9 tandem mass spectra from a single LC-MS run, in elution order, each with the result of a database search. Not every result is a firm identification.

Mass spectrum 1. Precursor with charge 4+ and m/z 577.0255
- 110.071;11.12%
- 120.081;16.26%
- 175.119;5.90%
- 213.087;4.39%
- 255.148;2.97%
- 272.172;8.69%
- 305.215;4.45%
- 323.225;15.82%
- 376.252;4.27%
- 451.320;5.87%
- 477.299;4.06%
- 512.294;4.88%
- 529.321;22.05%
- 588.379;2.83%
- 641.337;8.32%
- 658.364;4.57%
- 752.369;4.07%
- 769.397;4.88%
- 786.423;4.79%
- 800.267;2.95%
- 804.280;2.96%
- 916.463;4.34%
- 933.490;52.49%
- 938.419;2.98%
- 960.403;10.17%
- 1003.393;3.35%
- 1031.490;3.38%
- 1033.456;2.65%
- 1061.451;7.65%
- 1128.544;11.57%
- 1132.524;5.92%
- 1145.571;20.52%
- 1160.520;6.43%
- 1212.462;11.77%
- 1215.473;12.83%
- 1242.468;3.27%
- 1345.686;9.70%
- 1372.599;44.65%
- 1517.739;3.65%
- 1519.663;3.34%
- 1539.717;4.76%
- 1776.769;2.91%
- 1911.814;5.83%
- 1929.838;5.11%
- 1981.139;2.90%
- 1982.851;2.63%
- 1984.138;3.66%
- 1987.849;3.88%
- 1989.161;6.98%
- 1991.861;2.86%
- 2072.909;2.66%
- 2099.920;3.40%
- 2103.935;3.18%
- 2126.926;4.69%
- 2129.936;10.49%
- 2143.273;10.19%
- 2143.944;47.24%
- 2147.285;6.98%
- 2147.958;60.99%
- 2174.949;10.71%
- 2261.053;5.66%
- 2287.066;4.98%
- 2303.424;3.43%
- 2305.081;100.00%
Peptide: (+304.21)-ATC(+57.02)EGDTVPDFQETRPR with a sodium ion in place of a proton (+21.982 Da) (unlocalised) (high, 90%)
Ion assignments: 2305.081 [precursor] | 933.490 [y7] | 1372.599 [b10] | 529.321 [y4] | 1145.571 [y9] | 120.081 [immonium F] | 1128.544 [y9-17] | 960.403 [b6] | 1345.686 [y11] | 272.172 [y2] | 641.337 [y5-17] | 1061.451 [b7] | 1160.520 [b8] | 1132.524 [a8] | 175.119 [y1] | 1911.814 [y16-18] | 1929.838 [y16] | 512.294 [y4-17] | 769.397 [y6-17] | 786.423 [y6] | 1539.717 [y13] | 658.364 [y5] | 305.215 [intact tag] | 213.087 [int PD] | 916.463 [y7-17] | 376.252 [b1] | 477.299 [b2] | 1031.490 [y8-17] | 1519.663 [b11] | 255.148 [y2-17] | 1776.769 [b13] | 1033.456 [a7]

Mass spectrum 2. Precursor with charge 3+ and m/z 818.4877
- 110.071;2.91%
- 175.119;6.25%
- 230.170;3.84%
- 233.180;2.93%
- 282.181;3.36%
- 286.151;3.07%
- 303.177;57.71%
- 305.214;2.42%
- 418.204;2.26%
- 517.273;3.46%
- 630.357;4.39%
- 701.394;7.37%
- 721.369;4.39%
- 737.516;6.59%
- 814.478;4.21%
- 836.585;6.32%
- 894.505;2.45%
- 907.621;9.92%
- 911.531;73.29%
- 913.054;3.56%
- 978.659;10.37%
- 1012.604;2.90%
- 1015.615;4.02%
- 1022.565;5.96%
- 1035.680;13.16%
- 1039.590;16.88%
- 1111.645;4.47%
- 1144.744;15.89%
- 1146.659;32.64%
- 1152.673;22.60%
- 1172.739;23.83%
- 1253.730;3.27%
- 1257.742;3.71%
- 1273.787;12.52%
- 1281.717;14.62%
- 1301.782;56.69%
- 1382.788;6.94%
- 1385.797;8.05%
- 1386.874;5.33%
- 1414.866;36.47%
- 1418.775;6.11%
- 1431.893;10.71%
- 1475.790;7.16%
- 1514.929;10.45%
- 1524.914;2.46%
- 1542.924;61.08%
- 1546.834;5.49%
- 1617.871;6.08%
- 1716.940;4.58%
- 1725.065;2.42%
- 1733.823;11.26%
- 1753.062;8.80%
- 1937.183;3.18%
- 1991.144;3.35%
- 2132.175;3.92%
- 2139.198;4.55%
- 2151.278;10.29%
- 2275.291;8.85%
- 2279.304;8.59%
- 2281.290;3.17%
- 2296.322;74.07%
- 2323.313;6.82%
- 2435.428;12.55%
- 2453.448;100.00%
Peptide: (+304.21)-K(+304.21)VAAGHELQPLAIVDQR (very high, 99%)
Bonds covered: 16 of 16
Ion assignments: 2453.448 [precursor] | 911.531 [y8] | 1542.924 [b9] | 303.177 [y2] | 1301.782 [b7] | 1414.866 [b8] | 1172.739 [b6] | 1152.673 [y10] | 1039.590 [y9] | 1144.744 [a6] | 1281.717 [y11] | 1035.680 [b5] | 1273.787 [a7] | 1514.929 [a9] | 978.659 [b4] | 2151.278 [b15] | 907.621 [b3] | 1753.062 [b11] | 701.394 [y6] | 1475.790 [y13] | 737.516 [b1] | 836.585 [b2] | 175.119 [y1] | 1418.775 [y12] | 1617.871 [y15] | 1022.565 [y9-17] | 1546.834 [y14] | 1386.874 [a8] | 1716.940 [y16] | 630.357 [y5] | 814.478 [y7] | 517.273 [y4] | 282.181 [int PLA] | 1937.183 [b13] | 286.151 [y2-17] | 110.071 [immonium H] | 1524.914 [b9-18] | 894.505 [y8-17] | 1725.065 [a11] | 305.214 [intact tag] | 418.204 [y3]

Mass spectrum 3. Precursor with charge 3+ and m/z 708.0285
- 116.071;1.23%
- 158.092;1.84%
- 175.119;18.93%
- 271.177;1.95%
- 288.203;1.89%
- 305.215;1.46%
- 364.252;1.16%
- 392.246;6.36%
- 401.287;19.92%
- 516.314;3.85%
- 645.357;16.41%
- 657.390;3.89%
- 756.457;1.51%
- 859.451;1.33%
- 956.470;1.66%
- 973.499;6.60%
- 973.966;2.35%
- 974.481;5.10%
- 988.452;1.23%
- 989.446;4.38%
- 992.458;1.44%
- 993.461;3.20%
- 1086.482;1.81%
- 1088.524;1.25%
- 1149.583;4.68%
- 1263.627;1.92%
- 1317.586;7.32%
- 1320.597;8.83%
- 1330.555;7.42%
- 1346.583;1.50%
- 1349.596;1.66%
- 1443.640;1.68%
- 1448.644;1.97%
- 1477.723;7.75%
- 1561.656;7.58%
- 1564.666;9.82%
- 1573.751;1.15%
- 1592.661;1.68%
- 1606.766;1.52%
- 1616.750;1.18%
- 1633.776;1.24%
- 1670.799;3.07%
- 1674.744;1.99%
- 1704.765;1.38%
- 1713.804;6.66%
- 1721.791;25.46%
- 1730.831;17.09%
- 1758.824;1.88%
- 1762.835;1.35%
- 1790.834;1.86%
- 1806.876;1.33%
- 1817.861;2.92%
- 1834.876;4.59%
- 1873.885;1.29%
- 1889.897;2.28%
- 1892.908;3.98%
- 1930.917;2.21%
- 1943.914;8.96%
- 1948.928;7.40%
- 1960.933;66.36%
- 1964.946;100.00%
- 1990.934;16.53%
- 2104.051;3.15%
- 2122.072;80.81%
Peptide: (+304.21)-SPPAVQQDNVDEDLIR and a sodium ion in place of a proton (+21.982 Da), position not fixed by the fragments (high, 90%)
Ion assignments: 2122.072 [precursor] | 1721.791 [b13] | 401.287 [y3] | 175.119 [y1] | 1730.831 [y15] | 645.357 [y5] | 1477.723 [b11] | 1713.804 [y15-17] | 973.499 [y8] | 392.246 [b1] | 1149.583 [b8] | 1834.876 [b14] | 657.390 [b4] | 516.314 [y4] | 1817.861 [b14-17] | 1930.917 [b15-17] | 271.177 [y2-17] | 1263.627 [b9] | 288.203 [y2] | 158.092 [y1-17] | 956.470 [y8-17] | 1349.596 [y11-17] | 1606.766 [b12] | 756.457 [b5] | 305.215 [intact tag] | 1704.765 [b13-17] | 859.451 [y7] | 1806.876 [a14] | 1633.776 [y14] | 1616.750 [y14-17] | 364.252 [a1]

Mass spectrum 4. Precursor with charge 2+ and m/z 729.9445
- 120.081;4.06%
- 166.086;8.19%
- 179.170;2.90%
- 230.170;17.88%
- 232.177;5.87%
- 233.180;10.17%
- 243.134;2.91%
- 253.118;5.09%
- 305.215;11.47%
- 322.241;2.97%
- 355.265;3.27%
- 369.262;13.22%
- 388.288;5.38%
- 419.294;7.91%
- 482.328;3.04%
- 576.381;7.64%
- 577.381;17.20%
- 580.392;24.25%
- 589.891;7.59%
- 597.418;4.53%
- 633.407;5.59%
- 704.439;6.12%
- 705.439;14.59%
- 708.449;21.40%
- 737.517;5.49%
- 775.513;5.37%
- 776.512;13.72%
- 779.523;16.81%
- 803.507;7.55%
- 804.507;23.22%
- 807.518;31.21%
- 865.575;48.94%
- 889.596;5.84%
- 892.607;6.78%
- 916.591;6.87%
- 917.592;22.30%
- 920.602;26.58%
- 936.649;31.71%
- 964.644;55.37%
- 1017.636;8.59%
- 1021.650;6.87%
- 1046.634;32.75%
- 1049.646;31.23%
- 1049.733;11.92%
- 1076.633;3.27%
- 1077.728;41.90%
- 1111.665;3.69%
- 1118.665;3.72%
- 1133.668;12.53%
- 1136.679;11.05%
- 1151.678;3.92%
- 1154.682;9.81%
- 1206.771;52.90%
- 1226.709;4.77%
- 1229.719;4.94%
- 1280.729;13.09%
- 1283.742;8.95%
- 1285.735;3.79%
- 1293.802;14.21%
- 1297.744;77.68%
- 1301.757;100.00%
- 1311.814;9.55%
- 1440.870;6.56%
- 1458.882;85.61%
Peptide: (+304.21)-K(+304.21)QVLESF (very high, 98%)
Bonds covered: 6 of 6
Termini: one end was not made by the enzyme
Ion assignments: 1458.882 [precursor] | 964.644 [b3] | 1206.771 [b5] | 865.575 [b2] | 1077.728 [b4] | 936.649 [a3] | 1293.802 [b6] | 1049.733 [a4] | 305.215 [intact tag] | 166.086 [y1] | 737.517 [b1] | 253.118 [y2] | 120.081 [immonium F]

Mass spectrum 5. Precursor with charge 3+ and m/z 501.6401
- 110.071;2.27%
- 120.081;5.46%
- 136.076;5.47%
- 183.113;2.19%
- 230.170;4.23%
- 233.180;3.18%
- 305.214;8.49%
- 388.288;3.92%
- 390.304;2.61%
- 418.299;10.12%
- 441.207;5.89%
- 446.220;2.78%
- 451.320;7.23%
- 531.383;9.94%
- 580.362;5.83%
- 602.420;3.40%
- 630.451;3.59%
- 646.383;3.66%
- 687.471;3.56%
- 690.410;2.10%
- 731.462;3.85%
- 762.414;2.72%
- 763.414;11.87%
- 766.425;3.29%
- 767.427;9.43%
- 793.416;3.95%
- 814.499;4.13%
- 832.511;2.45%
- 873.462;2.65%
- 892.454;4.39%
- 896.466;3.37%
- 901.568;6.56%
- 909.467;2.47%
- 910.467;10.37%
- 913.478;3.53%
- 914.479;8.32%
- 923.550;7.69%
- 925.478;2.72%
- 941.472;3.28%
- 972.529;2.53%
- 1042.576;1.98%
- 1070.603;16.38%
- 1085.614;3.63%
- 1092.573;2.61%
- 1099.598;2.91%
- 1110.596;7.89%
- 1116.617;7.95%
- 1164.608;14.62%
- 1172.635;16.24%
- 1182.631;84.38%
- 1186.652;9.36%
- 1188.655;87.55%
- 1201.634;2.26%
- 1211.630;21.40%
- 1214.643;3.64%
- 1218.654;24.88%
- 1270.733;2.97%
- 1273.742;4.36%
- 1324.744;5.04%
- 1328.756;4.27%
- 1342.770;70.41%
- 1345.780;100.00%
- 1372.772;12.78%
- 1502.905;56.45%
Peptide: (+304.21)-LLVGVDEK(+304.21) with a sodium ion in place of a proton (+21.982 Da) (unlocalised) (low, 40%)
Ion assignments: 1502.905 [precursor] | 418.299 [b1] | 531.383 [b2] | 305.214 [intact tag] | 923.550 [b6] | 451.320 [y1] | 580.362 [y2] | 1085.614 [y7] | 630.451 [b3] | 687.471 [b4] | 873.462 [y5] | 390.304 [a1] | 972.529 [y6]

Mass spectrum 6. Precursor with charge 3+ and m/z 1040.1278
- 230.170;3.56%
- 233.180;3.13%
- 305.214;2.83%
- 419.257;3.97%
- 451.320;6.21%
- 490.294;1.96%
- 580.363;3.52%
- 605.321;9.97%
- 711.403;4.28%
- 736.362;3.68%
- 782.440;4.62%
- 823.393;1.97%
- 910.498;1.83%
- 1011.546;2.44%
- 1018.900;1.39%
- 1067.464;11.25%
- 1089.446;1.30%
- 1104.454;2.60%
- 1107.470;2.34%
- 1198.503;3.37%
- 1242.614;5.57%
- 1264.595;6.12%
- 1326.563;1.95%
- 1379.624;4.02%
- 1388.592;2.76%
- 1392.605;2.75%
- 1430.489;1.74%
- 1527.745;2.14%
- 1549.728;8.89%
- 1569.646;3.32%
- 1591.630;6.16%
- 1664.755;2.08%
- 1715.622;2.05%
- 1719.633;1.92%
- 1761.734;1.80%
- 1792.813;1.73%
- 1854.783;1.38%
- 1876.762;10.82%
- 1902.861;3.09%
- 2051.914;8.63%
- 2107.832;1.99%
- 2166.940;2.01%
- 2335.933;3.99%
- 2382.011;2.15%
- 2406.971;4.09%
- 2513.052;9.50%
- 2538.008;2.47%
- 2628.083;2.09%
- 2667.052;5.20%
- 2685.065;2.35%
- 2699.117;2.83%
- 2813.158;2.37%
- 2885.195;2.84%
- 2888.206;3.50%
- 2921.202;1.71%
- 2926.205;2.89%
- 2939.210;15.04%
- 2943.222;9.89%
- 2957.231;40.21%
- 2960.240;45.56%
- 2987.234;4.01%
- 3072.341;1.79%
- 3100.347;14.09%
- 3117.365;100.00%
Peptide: (+304.21)-NADMSEDMQQDAVDC(+57.02)ATQAMEK(+304.21) + a sodium ion in place of a proton (+21.982 Da) (site open) (high, 90%)
Ion assignments: 1067.464 [b7] | 1876.762 [b14] | 605.321 [b3] | 1549.728 [y11] | 2051.914 [y15] | 451.320 [y1] | 1242.614 [y8] | 782.440 [y4] | 711.403 [y3] | 1379.624 [y9] | 419.257 [b1] | 736.362 [b4] | 580.363 [y2] | 1198.503 [b8] | 1569.646 [b11] | 1902.861 [y14-18] | 305.214 [intact tag] | 1011.546 [y6] | 1664.755 [y12] | 2166.940 [y16] | 2107.832 [b16] | 823.393 [b5] | 490.294 [b2] | 1326.563 [b9] | 910.498 [y5] | 1792.813 [y13]

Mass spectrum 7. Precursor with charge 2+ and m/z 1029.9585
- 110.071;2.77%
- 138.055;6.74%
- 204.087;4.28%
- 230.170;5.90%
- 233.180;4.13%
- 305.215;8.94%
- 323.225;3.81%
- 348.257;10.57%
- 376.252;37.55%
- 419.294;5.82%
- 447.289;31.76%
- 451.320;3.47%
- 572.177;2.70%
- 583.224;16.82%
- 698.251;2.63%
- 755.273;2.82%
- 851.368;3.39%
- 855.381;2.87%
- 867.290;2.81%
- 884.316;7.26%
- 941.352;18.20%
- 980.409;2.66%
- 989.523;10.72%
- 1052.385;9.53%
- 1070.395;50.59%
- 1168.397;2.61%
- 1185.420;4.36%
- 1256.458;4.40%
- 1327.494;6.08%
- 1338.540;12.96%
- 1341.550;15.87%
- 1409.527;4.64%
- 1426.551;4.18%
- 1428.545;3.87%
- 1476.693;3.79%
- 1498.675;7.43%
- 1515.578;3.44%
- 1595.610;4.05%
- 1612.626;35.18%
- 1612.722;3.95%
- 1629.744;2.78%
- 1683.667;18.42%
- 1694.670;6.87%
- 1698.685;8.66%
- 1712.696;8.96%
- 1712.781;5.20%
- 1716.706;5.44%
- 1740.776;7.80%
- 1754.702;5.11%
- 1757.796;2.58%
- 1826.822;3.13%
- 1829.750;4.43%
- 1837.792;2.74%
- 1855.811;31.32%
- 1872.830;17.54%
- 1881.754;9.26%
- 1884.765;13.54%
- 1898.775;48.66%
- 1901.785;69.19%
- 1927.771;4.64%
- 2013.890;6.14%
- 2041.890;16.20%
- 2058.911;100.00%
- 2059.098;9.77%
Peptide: (+304.21)-AAPSTAADEGWDNQNW with a sodium ion in place of a proton (+21.982 Da) (unlocalised) (high, 90%)
Ion assignments: 2058.911 [precursor] | 1070.395 [y8] | 376.252 [b1] | 1612.626 [y14] | 447.289 [b2] | 1683.667 [y15] | 941.352 [y7] | 989.523 [b8] | 348.257 [a1] | 1052.385 [y8-18] | 305.215 [intact tag] | 1740.776 [b14] | 1498.675 [b12] | 1327.494 [y11] | 419.294 [a2] | 1712.781 [a14] | 1256.458 [y10] | 1185.420 [y9] | 1595.610 [y14-17] | 1612.722 [b13] | 1428.545 [y12] | 1515.578 [y13] | 1837.792 [b15-17] | 698.251 [y5] | 1168.397 [y9-17]

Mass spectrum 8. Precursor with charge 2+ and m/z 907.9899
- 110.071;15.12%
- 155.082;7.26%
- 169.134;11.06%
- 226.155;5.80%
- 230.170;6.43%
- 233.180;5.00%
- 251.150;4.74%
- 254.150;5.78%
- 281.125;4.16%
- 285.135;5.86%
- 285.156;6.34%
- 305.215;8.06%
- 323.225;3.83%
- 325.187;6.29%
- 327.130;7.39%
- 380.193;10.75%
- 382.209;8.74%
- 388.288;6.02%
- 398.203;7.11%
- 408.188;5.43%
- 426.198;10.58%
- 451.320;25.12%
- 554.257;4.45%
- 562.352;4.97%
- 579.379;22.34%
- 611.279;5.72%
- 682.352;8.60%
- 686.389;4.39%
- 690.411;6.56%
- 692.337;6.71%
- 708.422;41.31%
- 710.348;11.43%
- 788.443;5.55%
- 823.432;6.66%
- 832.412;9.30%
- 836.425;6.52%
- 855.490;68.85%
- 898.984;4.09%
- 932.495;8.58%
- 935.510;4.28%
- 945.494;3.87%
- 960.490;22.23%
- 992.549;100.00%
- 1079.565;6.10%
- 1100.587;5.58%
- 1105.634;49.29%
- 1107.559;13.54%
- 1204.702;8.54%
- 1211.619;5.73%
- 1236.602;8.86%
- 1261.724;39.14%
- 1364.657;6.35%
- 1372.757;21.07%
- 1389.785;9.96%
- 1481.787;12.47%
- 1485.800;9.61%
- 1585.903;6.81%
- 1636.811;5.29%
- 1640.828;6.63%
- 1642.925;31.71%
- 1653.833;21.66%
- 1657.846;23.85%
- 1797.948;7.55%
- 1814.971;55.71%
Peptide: GDGPVQGVIHFEQK(+304.21) (very high, 99%)
Bonds covered: 12 of 13
Ion assignments: 992.549 [y5] | 855.490 [y4] | 1814.971 [precursor] | 1105.634 [y6] | 708.422 [y3] | 1261.724 [y8] | 1642.925 [y12] | 451.320 [y1] | 579.379 [y2] | 960.490 [b10] | 1372.757 [y9-17] | 110.071 [immonium H] | 1107.559 [b11] | 710.348 [b8] | 426.198 [b5] | 1389.785 [y9] | 1236.602 [b12] | 382.209 [int GPVQ] | 682.352 [a8] | 932.495 [a10] | 1204.702 [y7] | 305.215 [intact tag] | 327.130 [b4] | 155.082 [int GP] | 398.203 [a5] | 1585.903 [y11] | 692.337 [b8-18] | 823.432 [b9] | 690.411 [y3-18] | 1364.657 [b13] | 285.156 [int VQG] | 325.187 [int PVQ] | 1079.565 [a11] | 285.135 [int HF] | 254.150 [int GPV] | 611.279 [b7] | 408.188 [b5-18] | 562.352 [y2-17] | 251.150 [int IH] | 554.257 [b6] | 686.389 [y9-18^2] | 898.984 [precursor-18^2]

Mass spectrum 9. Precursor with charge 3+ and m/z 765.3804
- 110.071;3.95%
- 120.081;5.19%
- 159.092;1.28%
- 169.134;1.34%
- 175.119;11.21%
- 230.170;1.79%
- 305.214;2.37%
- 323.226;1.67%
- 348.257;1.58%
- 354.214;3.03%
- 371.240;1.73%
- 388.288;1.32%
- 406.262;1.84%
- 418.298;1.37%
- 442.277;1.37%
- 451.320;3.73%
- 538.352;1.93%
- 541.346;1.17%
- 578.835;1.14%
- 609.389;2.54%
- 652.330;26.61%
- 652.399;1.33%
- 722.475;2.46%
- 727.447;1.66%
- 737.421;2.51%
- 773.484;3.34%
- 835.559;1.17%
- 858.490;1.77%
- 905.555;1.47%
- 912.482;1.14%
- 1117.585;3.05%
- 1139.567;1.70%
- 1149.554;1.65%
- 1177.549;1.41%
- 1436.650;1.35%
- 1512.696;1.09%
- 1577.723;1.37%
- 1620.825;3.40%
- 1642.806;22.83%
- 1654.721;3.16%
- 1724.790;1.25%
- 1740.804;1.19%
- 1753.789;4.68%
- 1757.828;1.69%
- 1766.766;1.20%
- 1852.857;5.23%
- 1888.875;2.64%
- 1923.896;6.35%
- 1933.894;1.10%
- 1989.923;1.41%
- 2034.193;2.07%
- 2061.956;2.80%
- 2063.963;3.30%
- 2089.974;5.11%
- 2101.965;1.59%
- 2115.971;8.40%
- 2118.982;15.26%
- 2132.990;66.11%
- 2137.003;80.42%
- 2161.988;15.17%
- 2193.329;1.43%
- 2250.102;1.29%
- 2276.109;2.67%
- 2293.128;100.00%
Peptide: (+304.21)-TMDIFNEMQMSVVAPVR with a sodium ion in place of a proton (+21.982 Da); the site is not settled (high, 90%)
Ion assignments: 652.330 [b3] | 1642.806 [y14] | 175.119 [y1] | 1923.896 [b14] | 1852.857 [b13] | 120.081 [immonium F] | 1753.789 [b12] | 1654.721 [b11] | 1117.585 [y10] | 354.214 [y3-17] | 1888.875 [y16] | 305.214 [intact tag] | 406.262 [b1] | 858.490 [y8] | 371.240 [y3] | 1757.828 [y15] | 727.447 [y7] | 1149.554 [a7] | 1177.549 [b7] | 442.277 [y4] | 1436.650 [b9] | 1740.804 [y15-17] | 541.346 [y5] | 912.482 [b5] | 1512.696 [y13-17]

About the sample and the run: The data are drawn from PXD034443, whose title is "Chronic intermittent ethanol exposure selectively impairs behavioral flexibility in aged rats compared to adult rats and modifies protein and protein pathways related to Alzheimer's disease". The sample was taken from Rattus norvegicus. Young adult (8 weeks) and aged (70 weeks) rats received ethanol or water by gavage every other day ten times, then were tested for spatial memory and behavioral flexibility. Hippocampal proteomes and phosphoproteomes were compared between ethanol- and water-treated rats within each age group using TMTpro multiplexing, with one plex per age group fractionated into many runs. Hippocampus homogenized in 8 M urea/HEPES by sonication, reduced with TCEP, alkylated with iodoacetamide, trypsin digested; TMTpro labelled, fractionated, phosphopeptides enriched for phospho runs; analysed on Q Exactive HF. The sample: material: hippocampus; time: aged (70 weeks old at start); tmt mix: ethanol gavage and water gavage rats; fraction: 9. Proteolysis: trypsin. Mass spectrometer: Q Exactive HF.